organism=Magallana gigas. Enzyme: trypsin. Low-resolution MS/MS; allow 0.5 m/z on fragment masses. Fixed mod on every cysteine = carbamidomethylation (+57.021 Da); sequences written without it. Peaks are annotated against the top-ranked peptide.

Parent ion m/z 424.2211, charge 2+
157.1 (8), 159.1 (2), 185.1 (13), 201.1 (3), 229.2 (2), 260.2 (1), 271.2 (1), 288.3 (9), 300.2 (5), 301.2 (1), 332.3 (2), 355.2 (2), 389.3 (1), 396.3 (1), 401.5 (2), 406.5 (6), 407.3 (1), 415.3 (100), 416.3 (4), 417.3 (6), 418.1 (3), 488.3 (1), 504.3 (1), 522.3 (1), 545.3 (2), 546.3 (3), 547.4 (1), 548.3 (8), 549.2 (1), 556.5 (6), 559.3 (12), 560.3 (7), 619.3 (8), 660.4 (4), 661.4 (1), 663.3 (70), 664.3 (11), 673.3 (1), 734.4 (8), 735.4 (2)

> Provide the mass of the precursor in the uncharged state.
A neutral mass of 846.428 Da follows from (m/z − 1.00728) × 2.

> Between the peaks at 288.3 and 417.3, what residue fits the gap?
The spacing comes out at 129.0. That corresponds to glutamate (E), residue mass 129.0.

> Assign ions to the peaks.
288.3,y2
417.3,y3
548.3,y4
663.3,y5
734.4,y6
185.1,b2
300.2,b3
560.3,b5
415.3,precursor-18^2
549.2,y4+i
664.3,y5+i
735.4,y6+i

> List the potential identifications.
  LADMELR (0.99)

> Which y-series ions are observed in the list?
y2, y3, y4, y5 and y6.